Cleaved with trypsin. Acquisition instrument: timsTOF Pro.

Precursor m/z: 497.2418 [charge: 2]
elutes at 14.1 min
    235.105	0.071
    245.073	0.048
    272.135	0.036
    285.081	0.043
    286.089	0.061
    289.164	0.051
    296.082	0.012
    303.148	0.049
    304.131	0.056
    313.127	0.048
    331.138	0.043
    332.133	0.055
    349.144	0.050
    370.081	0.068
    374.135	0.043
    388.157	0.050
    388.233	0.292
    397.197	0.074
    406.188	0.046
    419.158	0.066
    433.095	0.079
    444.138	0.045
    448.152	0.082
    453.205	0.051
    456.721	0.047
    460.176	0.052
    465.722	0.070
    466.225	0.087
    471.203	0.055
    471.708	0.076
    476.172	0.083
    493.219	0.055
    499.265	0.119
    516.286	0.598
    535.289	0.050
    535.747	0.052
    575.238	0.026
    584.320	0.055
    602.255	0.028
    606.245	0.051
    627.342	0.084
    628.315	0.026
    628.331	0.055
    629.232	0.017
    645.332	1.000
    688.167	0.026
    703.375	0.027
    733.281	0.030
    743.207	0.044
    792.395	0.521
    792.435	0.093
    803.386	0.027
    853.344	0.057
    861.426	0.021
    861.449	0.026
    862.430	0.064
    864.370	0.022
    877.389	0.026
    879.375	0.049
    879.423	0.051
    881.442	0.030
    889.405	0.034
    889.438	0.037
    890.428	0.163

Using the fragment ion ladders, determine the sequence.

The 2+ precursor at m/z 497.2418 corresponds to a neutral mass of 992.469 Da.

y series, read from the C-terminus, starting from water plus a proton (19.018):
y2 289.164: +270.146 = a gap consistent with N + R
y3 388.233: +99.069 = V
y4 516.286: +128.053 = Q
y5 645.332: +129.046 = E
y6 792.395: +147.063 = F
y7 879.423: +87.028 = S
Delta (MH+ - last y): 114.05 = N

The b series is read from the N-terminus and starts from a proton (1.007):
b ion 349.144: +348.137 = a stretch that the mass alone does not identify
b ion 606.245: +257.101 = a gap consistent with A + W, or C(+57.02) + P, or E + Q
The last b ion falls 369.22 short of MH+ minus water, which corresponds to a stretch that the mass alone does not identify

Combined: NSFEQV<gap 270.146>. These steps give only the mass of each gap.

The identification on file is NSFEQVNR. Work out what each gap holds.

- NR: calculated 270.144, observed 270.146
Its calculated mass is 992.468 Da, and the precursor gives 992.469.

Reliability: 99%
Peak annotations: 235.105 SF internal | 272.135 y(2)-NH3 | 289.164 y(2) | 331.138 b(3)-H2O | 349.144 b(3) | 388.233 y(3) | 460.176 b(4)-H2O | 499.265 y(4)-NH3 | 516.286 y(4) | 606.245 b(5) | 628.315 y(5)-NH3 | 645.332 y(5) | 792.395 y(6) | 861.426 y(7)-H2O | 879.423 y(7)